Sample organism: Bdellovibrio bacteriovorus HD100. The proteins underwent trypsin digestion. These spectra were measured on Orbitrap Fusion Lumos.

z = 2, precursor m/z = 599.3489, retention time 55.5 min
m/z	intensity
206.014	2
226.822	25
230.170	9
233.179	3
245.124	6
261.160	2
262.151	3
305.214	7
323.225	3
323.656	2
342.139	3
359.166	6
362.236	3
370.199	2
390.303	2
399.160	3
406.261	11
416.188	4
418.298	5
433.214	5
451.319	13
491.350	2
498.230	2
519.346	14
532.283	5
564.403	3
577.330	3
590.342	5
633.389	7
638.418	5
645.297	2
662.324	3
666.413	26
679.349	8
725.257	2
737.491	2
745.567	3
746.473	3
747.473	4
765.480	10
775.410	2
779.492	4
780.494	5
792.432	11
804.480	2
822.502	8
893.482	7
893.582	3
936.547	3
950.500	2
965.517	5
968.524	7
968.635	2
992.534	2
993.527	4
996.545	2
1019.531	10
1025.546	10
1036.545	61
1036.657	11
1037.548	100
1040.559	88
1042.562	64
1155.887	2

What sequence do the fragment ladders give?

Charge 2+ and m/z 599.3489 put the neutral mass of the precursor at 1196.683 Da.

We read the y series from the C-terminus, starting from water plus a proton (19.018):
y2 262.151: +243.133 = maybe R + S; order not shown
y4 433.214: +171.063 = maybe G + N; order not shown
y5 532.283: +99.069 = V
y6 679.349: +147.066 = F
y7 792.432: +113.083 = L/I
The whole peptide (MH+) lies 405.26 above the last y ion, matching T with the terminal +304.21

b series, read from the N-terminus, starting from a proton (1.007):
b1 406.261: +405.254 = T with the terminal +304.21
b2 519.346: +113.085 = L/I
b3 666.413: +147.067 = F
b4 765.480: +99.067 = V
b5 822.502: +57.022 = G
b6 936.547: +114.045 = N
Subtracting water and the last b ion from MH+: 243.13 = maybe R + S; order not shown

Reading, N- to C-terminus: [+304.2071]-TLFVGN[gap 243.133] (unresolved stretches are given as masses). L is written for L/I.

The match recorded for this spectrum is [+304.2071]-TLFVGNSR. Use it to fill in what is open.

243.133 = SR (calculated 243.133)
Its calculated mass is 1196.684 Da, and the precursor gives 1196.683.

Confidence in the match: very strong, 99%
Marked peaks: y(2) = 262.151, y(4) = 433.214, y(5) = 532.283, y(6) = 679.349, y(7) = 792.432, b(1) = 406.261, b(2) = 519.346, b(3) = 666.413, b(4) = 765.480, b(5) = 822.502, b(6) = 936.547, y(2)-NH3 = 245.124, y(3)-NH3 = 359.166, y(4)-NH3 = 416.188, y(6)-NH3 = 662.324, y(7)-NH3 = 775.410, b(4)-H2O = 747.473, a(2) = 491.350, a(3) = 638.418, prec-H2O 2+ = 590.342, intact tag = 305.214